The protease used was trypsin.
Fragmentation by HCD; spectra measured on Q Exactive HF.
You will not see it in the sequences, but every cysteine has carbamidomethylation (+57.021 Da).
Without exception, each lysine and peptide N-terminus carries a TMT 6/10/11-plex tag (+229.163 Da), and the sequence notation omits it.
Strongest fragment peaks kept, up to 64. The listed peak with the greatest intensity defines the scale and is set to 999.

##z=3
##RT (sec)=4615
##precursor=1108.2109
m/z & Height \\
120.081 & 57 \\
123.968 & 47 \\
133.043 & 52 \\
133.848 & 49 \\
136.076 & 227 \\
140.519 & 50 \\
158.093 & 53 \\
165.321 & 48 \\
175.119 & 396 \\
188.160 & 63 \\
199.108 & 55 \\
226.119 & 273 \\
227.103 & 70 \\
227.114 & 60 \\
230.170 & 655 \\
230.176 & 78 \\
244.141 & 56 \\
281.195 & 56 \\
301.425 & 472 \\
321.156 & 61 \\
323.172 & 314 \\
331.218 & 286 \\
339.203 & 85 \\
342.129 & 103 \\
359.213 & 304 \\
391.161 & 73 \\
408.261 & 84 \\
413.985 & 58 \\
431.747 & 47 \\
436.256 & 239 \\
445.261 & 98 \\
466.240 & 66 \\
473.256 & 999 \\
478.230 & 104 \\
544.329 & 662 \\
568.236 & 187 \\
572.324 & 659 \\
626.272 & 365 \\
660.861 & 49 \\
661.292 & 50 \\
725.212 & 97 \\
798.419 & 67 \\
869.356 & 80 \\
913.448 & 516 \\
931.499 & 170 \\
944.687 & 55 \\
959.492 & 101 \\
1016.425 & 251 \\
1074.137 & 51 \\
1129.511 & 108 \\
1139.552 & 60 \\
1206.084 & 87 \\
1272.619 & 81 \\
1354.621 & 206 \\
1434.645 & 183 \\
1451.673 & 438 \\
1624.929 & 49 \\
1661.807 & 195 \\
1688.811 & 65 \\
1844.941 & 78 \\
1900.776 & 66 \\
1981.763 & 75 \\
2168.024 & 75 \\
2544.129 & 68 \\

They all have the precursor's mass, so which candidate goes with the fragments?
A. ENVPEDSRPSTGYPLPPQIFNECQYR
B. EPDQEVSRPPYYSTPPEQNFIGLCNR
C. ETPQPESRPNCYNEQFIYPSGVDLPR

Answer: A, ENVPEDSRPSTGYPLPPQIFNECQYR. Matching the b and y ions to the spectrum gives 14 for A, 2 for B and 3 for C.

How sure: 99%
Ion assignments:
| m/z | ion |
|---|---|
| 473.256 | b2 |
| 544.329 | a3 |
| 572.324 | b3 |
| 230.170 | whole tag |
| 913.448 | b6 |
| 1451.673 | y11 |
| 175.119 | y1 |
| 626.272 | y4 |
| 323.172 | internal PPQ |
| 359.213 | b1 |
| 331.218 | a1 |
| 226.119 | internal PQ |
| 1016.425 | y7 |
| 436.256 | internal LPPQ |
| 136.076 | imm(Y) |
| 1354.621 | y10 |
| 1661.807 | b13 |
| 1434.645 | y11-NH3 |
| 1129.511 | y8 |
| 342.129 | internal PED |
| 445.261 | a2 |
| 339.203 | internal PQI |
| 869.356 | y6 |
| 391.161 | internal FNE |
| 227.103 | internal PE |
| 798.419 | b5 |
| 466.240 | y3 |
| 321.156 | y2-NH3 |
| 1139.552 | b8-NH3 |
| 120.081 | imm(F) |
| 244.141 | internal SR |
| 199.108 | internal PE-CO |
| 158.093 | y1-NH3 |
| 133.043 | imm(C(cam)) |